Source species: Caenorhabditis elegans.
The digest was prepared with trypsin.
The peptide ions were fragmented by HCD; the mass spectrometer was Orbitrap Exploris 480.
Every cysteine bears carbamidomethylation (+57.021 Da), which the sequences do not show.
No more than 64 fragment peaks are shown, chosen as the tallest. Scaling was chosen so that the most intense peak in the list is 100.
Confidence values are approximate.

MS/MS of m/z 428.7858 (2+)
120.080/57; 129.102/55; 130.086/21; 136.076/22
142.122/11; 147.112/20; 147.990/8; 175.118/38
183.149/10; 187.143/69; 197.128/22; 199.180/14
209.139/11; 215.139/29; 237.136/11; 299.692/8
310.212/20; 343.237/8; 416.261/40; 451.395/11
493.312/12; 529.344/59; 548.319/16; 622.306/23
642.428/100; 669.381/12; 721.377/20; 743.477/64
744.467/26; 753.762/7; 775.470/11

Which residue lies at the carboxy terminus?
R, arginine.

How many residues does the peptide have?
Number of residues: 7.

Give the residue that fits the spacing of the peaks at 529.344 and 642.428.
A residue mass of 113.084, that of leucine or isoleucine (L/I), matches the observed gap of 113.084.

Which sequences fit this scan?
ITLILQR
Probability: 0.99

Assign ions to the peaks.
175.118 y1, 187.143 a2, 197.128 b2-H2O, 215.139 b2, 310.212 b3-H2O, 416.261 y3, 529.344 y4, 642.428 y5, 743.477 y6